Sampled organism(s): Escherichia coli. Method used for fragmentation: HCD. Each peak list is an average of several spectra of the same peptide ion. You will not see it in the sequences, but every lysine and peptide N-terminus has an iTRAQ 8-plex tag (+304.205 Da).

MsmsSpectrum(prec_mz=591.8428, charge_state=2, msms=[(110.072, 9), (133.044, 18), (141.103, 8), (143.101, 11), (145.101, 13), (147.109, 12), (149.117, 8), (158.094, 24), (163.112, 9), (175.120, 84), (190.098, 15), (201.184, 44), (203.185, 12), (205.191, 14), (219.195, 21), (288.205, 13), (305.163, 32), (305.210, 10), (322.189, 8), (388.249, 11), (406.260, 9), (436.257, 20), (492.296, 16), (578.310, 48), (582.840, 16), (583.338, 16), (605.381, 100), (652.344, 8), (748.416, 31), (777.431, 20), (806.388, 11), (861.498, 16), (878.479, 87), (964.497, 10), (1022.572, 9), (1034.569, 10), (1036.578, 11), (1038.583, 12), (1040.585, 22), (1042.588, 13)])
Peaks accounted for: y_1 +R at 175.120; y_2 +F at 322.189; y_4 +GL at 492.296; y_5 +I at 605.381; y_7 +GD at 777.431; b_1 +T at 406.260; b_3 +GD at 578.310; b_5 +IG at 748.416; b_6 +L at 861.498; y_1-NH3 at 158.094; y_2-NH3 at 305.163; p-H2O^2 at 582.840; p-NH3^2 at 583.338; whole tag at 305.210
Best match: TGDIGLFR, 99%
PTMs: only the fixed ones
Intensity explained: 50%
Bond coverage: 6 of 7
Protein match: Alanine--tRNA ligase (alaS, P00957)
Species: Escherichia coli
Order taken from the database: G2-D3